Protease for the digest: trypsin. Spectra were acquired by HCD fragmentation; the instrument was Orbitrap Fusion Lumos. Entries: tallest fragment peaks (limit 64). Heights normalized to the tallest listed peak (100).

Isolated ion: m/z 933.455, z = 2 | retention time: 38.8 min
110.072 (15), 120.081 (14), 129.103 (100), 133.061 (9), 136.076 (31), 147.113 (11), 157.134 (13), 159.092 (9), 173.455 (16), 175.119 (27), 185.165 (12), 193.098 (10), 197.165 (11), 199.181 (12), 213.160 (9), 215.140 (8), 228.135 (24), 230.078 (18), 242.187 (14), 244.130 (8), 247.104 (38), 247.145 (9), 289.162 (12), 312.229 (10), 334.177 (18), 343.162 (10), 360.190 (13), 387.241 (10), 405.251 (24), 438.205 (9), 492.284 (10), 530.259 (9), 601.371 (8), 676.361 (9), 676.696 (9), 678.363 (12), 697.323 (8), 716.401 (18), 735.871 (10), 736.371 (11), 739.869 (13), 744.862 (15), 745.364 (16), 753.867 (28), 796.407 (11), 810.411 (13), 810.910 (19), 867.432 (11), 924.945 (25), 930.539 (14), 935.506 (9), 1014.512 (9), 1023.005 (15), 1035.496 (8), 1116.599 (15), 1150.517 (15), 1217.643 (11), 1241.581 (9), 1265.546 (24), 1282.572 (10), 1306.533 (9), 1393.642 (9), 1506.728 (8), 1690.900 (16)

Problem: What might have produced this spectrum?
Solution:
- KLYSWNNEDDKLINN - 0.99

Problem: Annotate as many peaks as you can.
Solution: 247.104 is y2, 136.076 is Y immonium, 753.867 is b12^2, 924.945 is parent-NH3^2, 405.251 is b3, 228.135 is int. IN, 1265.546 is b10, 810.910 is b13^2+i, 716.401 is y6, 230.078 is y2-NH3, 745.364 is b12-H2O^2+i, 744.862 is b12-H2O^2, 1150.517 is b9, 242.187 is b2, 810.411 is b13^2, 360.190 is y3, 678.363 is b5, 867.432 is b14^2, 387.241 is b3-H2O, 343.162 is y3-NH3, 492.284 is b4, 159.092 is W immonium, 1393.642 is b11, 133.061 is y1, 244.130 is int. DK, 1035.496 is b8, 1506.728 is b12, 601.371 is y5, 697.323 is b11^2

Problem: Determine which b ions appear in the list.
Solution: b2, b3, b4, b5, b8, b9, b10, b11, b12, b13 and b14.